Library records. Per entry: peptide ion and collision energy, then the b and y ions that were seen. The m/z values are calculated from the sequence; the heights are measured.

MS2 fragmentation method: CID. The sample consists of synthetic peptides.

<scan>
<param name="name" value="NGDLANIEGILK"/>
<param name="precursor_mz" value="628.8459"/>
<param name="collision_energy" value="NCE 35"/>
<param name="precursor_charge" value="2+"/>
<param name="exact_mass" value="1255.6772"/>
<mzs>1142.642 1110.579 1085.620 997.495 970.593 884.411 857.509 827.389 786.472 698.347 672.429 585.263 571.824 559.345 543.314 485.800 471.220 430.302 400.183 373.281 287.099 260.197</mzs>
<intensities>1.0 8.0 9.0 14.0 41.0 2.0 100.0 9.0 74.0 11.0 24.0 5.0 6.0 41.0 3.0 1.0 19.0 25.0 22.0 3.0 28.0 16.0</intensities>
<ann>"y11" "b11" "y10" "b10" "y9" "b9" "y8" "b8" "y7" "b7" "y6" "b6" "y11^2" "y5" "y10^2" "y9^2" "b5" "y4" "b4" "y3" "b3" "y2"</ann>
</scan>

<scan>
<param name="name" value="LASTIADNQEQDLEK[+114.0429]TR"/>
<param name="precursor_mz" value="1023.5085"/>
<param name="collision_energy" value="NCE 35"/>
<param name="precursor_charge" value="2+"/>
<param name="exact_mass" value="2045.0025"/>
<mzs>1871.898 1770.850 1673.809 1560.725 1528.713 1489.688 1399.670 1374.661 1286.586 1260.618 1171.559 1132.559 1043.500 1003.517 966.966 936.453 931.448 914.458 887.932 875.458 837.408 786.399 780.866 760.431 745.348 687.834 672.356 647.347 630.813 557.329 518.305 486.292 373.208</mzs>
<intensities>8.0 13.0 8.0 100.0 8.0 68.0 6.0 73.0 18.0 32.0 7.0 63.0 5.0 49.0 51.0 2.0 44.0 18.0 17.0 61.0 15.0 5.0 25.0 63.0 7.0 4.0 14.0 64.0 3.0 5.0 69.0 10.0 5.0</intensities>
<ann>"b16" "b15" "y13" "y12" "b14" "y11" "b13" "y10" "b12" "y9" "b11" "y8" "b10" "y7" "y16^2" "b16^2" "y15^2" "b9" "y14^2" "y6" "y13^2" "b8" "y12^2" "y5" "y11^2" "y10^2" "b7" "y4" "y9^2" "b6" "y3" "b5" "b4"</ann>
</scan>

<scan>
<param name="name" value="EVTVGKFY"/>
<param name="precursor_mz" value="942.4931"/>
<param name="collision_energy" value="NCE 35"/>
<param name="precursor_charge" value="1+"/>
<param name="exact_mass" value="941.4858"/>
<mzs>813.451 761.419 714.382 614.351 613.334 514.266 486.256 457.245 429.234 330.166 329.150</mzs>
<intensities>8.0 100.0 22.0 15.0 13.0 21.0 6.0 9.0 5.0 2.0 3.0</intensities>
<ann>"y7" "b7" "y6" "b6" "y5" "y4" "b5" "y3" "b4" "b3" "y2"</ann>
</scan>

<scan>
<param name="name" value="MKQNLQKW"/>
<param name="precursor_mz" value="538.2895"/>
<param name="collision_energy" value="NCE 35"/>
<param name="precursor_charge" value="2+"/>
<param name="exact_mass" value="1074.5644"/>
<mzs>944.531 871.482 816.436 743.387 688.378 615.328 574.335 502.244 472.769 461.251 436.245 408.722 388.201 372.197 344.692 333.192 287.671 260.143 205.097</mzs>
<intensities>11.1 100.0 55.6 50.0 66.7 22.2 11.1 38.9 50.0 33.3 50.0 16.7 27.8 5.6 22.2 33.3 5.6 22.2 61.1</intensities>
<ann>"y7" "b7" "y6" "b6" "y5" "b5" "y4" "b4" "y7^2" "y3" "b7^2" "y6^2" "b3" "b6^2" "y5^2" "y2" "y4^2" "b2" "y1"</ann>
</scan>